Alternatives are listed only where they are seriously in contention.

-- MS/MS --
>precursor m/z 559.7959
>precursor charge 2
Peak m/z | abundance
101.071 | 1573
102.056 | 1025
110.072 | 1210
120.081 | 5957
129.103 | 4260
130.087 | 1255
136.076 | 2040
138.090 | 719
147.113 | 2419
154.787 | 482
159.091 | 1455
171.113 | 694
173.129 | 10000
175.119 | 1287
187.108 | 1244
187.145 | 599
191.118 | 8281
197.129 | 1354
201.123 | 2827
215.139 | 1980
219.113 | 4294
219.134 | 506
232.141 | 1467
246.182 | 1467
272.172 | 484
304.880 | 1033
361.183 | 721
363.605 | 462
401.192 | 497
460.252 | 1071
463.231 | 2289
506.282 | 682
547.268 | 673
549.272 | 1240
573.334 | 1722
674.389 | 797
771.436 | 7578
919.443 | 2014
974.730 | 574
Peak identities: y1 +R = 175.12 | y2 +G = 232.14 | y3 +E = 361.18 | y4 +V = 460.25 | y5 +L = 573.33 | y6 +T = 674.39 | y7 +P = 771.44 | b2 +AF = 219.11 | a2 = 191.12 | internal-TL-CO = 187.15 | internal-TL-H2O = 197.13 | internal-TL = 215.14 | imm E = 102.06 | imm F = 120.08
Candidate peptides:
1) AFEPTLVEGR (prob. 0.99)
Chemical formula: C50H79N13O16; Calculated mass: 1117.5768 Da; Mass error: +0.4 ppm; Explained intensity: 48%; Bond coverage: 8 of 9; Peptide ends: one end was not made by the enzyme; Residues the ladder does not order: A1-F2

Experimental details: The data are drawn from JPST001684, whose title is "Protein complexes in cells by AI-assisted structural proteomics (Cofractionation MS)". The biological source of the sample is Bacillus subtilis subsp. subtilis str. 168. Conditions of this sample: strain: 168. The digest was prepared with trypsin. What were the spectra measured on? Q Exactive.